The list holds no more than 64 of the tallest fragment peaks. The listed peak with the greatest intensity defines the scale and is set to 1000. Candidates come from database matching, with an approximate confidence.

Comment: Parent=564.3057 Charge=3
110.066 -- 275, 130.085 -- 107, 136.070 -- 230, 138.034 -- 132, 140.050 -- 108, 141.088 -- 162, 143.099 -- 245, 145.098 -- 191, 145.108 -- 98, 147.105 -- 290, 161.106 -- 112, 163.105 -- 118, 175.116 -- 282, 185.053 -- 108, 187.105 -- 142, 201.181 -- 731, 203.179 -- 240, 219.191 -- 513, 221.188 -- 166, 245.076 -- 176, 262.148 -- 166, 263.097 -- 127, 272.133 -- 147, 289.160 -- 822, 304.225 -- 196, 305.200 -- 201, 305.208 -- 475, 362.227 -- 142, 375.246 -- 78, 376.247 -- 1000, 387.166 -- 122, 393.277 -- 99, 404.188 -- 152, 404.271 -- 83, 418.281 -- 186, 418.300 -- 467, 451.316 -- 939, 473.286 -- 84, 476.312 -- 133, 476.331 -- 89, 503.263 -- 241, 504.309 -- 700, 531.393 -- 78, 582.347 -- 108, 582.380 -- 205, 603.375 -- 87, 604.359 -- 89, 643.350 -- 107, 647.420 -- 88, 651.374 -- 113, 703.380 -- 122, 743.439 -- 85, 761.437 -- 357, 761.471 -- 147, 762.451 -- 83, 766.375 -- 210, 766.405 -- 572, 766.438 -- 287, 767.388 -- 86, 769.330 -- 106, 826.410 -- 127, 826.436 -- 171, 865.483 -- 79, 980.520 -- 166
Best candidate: (itraq8)-AQFDVDEMK(itraq8)
Probability: 0.99
Chemical formula: C60[13C]14H119N17[15N]2O23S; Calculated mass: 1689.8857 Da; Mass error: +5.6 ppm; Cleavages seen: 6 of 8; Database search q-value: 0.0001; Source protein: Acyl-coenzyme A oxidase (Ahy_B01g053646, A0A445AS59); Protein positions: 14-22; Protein's organism: Arachis hypogaea; Residues whose order the peaks leave open: D6-M8
Fragment assignments: y1 451.316, y4 826.436, b1 376.247, b2 504.309, b3 651.374, b4 766.405, b5 865.483, a2 476.312

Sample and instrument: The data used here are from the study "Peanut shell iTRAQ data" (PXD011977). The biological source of the sample is Arachis hypogaea. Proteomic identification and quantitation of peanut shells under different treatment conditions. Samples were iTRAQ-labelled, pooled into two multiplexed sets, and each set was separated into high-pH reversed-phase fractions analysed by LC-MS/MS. Sample details: run type: fraction series; material: shell; extract: high-pH reversed-phase peptide fraction; itraq channels: mixed treatment conditions. The enzyme used for digestion was trypsin. Acquisition instrument: TripleTOF 5600.